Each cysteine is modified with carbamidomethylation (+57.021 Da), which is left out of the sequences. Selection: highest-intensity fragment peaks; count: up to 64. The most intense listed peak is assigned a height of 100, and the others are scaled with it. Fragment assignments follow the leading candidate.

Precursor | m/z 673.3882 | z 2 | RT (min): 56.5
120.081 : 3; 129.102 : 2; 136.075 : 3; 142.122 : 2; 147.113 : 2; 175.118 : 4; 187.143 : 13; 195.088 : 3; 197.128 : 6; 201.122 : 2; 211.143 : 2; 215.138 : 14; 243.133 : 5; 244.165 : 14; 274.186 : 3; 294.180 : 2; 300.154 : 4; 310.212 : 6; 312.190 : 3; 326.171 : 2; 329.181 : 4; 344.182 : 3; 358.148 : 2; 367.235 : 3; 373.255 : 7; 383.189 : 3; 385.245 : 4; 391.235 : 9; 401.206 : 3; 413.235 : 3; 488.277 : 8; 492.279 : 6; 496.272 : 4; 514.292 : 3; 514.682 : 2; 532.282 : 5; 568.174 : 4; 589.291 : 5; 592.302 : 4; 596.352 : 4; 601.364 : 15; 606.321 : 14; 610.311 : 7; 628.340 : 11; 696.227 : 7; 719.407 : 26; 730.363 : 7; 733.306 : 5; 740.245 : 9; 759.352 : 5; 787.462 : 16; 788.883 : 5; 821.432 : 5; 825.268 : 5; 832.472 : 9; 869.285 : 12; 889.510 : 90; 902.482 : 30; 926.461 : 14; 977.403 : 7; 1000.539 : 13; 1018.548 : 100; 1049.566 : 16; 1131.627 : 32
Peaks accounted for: F immonium at 120.081, y1-H2O at 129.102, y1 at 147.113, a2 at 187.143, b2-H2O at 197.128, b2 at 215.138, internal IE at 243.133, y2 at 244.165, internal IEG at 300.154, b3-H2O at 310.212, internal TIE-H2O at 326.171, internal LNT at 329.181, internal TIE at 344.182, y3 at 391.235, internal IEGL at 413.235, y4 at 492.279, b5-H2O at 496.272, b5 at 514.292, y5-NH3 at 589.291, y5 at 606.321, y6 at 719.407, y8 at 889.510, y9-H2O at 1000.539, y9 at 1018.548, y10 at 1131.627
First choice: LTIEGLLNTFPK (99%)
Calculated mass: 1344.7653 Da
Precursor mass error: -2.6 ppm
Backbone bonds with an ion: 10 of 11
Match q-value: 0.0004
From protein: Coatomer subunit delta (PPAR00522_LOCUS19927, A0A6U0YUR0)
Precursor neutral mass: 1344.762 Da

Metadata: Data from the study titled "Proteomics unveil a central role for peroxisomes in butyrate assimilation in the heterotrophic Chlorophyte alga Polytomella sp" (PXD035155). The sample is from Polytomella sp. SAG 198.80. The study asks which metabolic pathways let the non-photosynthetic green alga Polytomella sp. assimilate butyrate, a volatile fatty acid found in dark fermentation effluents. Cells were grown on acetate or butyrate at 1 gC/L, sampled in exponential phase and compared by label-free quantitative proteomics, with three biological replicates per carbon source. The sample: strain: SAG 198.80; material: cells; medium: HAP medium with acetate (1 gC/L); time: exponential growth phase. The enzyme used for digestion was trypsin. Which instrument? Q Exactive HF.